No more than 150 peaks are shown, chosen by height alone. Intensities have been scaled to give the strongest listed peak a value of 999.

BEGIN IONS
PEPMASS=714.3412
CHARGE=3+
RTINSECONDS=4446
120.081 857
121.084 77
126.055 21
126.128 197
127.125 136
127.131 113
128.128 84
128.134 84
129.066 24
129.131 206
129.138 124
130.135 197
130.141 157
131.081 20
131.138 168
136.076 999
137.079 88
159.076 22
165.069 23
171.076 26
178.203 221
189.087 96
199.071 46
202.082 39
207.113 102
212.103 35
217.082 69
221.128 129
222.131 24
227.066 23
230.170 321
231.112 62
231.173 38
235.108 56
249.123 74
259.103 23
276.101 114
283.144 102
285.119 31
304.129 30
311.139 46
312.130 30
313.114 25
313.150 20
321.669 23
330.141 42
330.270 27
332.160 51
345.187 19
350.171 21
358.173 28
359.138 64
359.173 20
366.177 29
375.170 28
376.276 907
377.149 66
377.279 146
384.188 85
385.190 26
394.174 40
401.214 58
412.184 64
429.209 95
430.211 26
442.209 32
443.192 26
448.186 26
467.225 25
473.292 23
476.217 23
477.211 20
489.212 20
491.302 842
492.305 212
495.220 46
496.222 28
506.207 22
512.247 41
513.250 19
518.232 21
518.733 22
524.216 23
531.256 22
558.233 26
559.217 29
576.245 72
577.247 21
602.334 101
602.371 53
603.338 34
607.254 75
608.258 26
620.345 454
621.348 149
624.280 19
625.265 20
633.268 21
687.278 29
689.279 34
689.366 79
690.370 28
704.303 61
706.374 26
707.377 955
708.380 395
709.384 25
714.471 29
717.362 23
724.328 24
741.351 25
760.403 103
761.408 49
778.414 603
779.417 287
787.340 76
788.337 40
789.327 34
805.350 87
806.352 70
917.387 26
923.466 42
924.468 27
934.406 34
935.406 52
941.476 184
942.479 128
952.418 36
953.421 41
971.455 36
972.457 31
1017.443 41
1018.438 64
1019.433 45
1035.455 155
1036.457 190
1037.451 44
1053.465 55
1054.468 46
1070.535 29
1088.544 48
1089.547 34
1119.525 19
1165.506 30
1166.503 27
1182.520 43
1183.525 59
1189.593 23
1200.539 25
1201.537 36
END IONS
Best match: AGSNVM[Oxidation]QTFTFYASEDK[TMT6plex] (confidence 0.99)
Chemical formula: C91[13C]4H142N21[15N]O32S | Theoretical neutral mass: 2139.9986 Da | Explained intensity: 88% | Backbone bonds with an ion: 13 of 16 | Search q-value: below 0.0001 | Measured neutral mass: 2140.002 Da | Order not fixed by the main ion series: A1-N4
Fragment annotation:
120.081 → immonium F
121.084 → immonium F iso1
126.128 → tag reporter
127.125 → tag reporter
127.131 → tag reporter
128.128 → tag reporter
128.134 → tag reporter
129.131 → tag reporter
129.138 → tag reporter
130.135 → tag reporter
130.141 → tag reporter
131.081 → int AS-CO
131.138 → tag reporter
136.076 → immonium Y
137.079 → immonium Y iso1
159.076 → int AS
189.087 → int SE-CO
199.071 → int SE-H2O
202.082 → int SN
207.113 → int YA-CO
217.082 → int SE
221.128 → int TF-CO
222.131 → int TF-CO iso1
230.170 → tag ion
231.112 → int TF-H2O
231.173 → tag ion iso1
235.108 → int YA
249.123 → int TF
259.103 → int GSN
276.101 → int M[Oxidation]Q
283.144 → int FY-CO
311.139 → int FY
312.130 → b4-H2O
313.114 → b4-NH3
330.141 → b4
332.160 → int TFT-H2O
345.187 → y4-H2O^2+
350.171 → int TFT
358.173 → int GSNV
359.138 → int M[Oxidation]QT-H2O
375.170 → int VM[Oxidation]Q
376.276 → y1
377.149 → int M[Oxidation]QT
377.279 → y1 iso1
401.214 → a5
412.184 → b5-NH3
429.209 → b5
430.211 → b5 iso1
448.186 → int SNVM[Oxidation]
473.292 → y2-H2O
476.217 → int VM[Oxidation]QT
489.212 → int NVM[Oxidation]Q
491.302 → y2
492.305 → y2 iso1
512.247 → b6-CH4SO
513.250 → b6-CH4SO iso1
524.216 → int M[Oxidation]QTF
558.233 → b6-H2O
559.217 → b6-NH3
576.245 → b6
577.247 → b6 iso1
602.334 → y3-H2O
603.338 → y3-H2O iso1
620.345 → y3
621.348 → y3 iso1
687.278 → b7-NH3
689.366 → y4-H2O
690.370 → y4-H2O iso1
704.303 → b7
707.377 → y4
708.380 → y4 iso1
709.384 → y4 iso2
741.351 → b8-CH4SO
760.403 → y5-H2O
761.408 → y5-H2O iso1
778.414 → y5
779.417 → y5 iso1
787.340 → b8-H2O
788.337 → b8-H2O iso1
805.350 → b8
806.352 → b8 iso1
923.466 → y6-H2O
924.468 → y6-H2O iso1
934.406 → b9-H2O
941.476 → y6
942.479 → y6 iso1
952.418 → b9
953.421 → b9 iso1
1035.455 → b10-H2O
1036.457 → b10-H2O iso1
1037.451 → b10-H2O iso2
1053.465 → b10
1054.468 → b10 iso1
1070.535 → y7-H2O
1088.544 → y7
1089.547 → y7 iso1
1182.520 → b11-H2O
1183.525 → b11-H2O iso1
1189.593 → y8
1200.539 → b11
1201.537 → b11 iso1

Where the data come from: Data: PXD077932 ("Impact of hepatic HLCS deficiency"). The biological material was derived from Mus musculus. Sample details: run type: fraction series; material: liver; genotype: Hlcs floxed; time: 24 h fasted; tmt mix: eGFP-injected control and iCre-injected Hlcs liver knockout; fraction: 17. Protein cleavage by trypsin. Instrument: Orbitrap Fusion Lumos (fragmentation by HCD).